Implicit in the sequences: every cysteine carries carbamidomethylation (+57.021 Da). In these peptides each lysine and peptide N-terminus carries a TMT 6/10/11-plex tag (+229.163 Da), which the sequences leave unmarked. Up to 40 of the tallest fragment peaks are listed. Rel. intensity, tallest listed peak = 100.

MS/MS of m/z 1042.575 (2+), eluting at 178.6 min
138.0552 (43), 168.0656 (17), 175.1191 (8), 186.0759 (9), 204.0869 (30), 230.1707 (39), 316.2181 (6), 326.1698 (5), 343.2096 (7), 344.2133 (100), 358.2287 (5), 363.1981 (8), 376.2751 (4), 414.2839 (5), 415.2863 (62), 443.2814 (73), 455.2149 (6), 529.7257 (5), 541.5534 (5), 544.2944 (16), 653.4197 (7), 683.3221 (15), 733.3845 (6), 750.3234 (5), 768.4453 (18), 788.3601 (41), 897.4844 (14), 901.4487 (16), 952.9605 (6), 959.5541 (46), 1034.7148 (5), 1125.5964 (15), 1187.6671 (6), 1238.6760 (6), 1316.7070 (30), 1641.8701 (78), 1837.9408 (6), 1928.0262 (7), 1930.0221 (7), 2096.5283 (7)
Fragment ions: 175.1191 = y1+; 363.1981 = y3+; 733.3845 = y6+; 959.5541 = y8+; 1187.6671 = y10+; 1316.7070 = y11+; 1641.8701 = y14+; 344.2133 = b1+; 443.2814 = b2+; 653.4197 = b4+; 768.4453 = b5+; 897.4844 = b6+; 1125.5964 = b8+; 1238.6760 = b9+; 316.2181 = a1+; 415.2863 = a2+; 326.1698 = internal PLD; 455.2149 = internal PLDE; 683.3221 = internal PLDEID; 230.1707 = tag ion
Assignment: NVPLDEIDLLIQETSR [99%]
Modifications: only the fixed ones
Intensity explained: 69%
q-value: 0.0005
Source protein: LIM domain kinase 1 (LIMK1, P53667)
Position in protein: 233-248
Taxon: Homo sapiens
Observed mass: 2083.135 Da
Order not shown by the fragments: P3-L4, I7-D8, I11-E13, T14-S15

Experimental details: The sample derives from Homo sapiens. Recorded for this sample: material: lung tissue; clinical group: never-smoker lung adenocarcinoma without EGFR or ALK alteration; extract: tryptic peptides, high-pH reversed-phase fraction, global proteome; fraction: 8. Enzyme used for proteolysis: trypsin. Peptides were fragmented with HCD and the spectra were recorded on Q Exactive.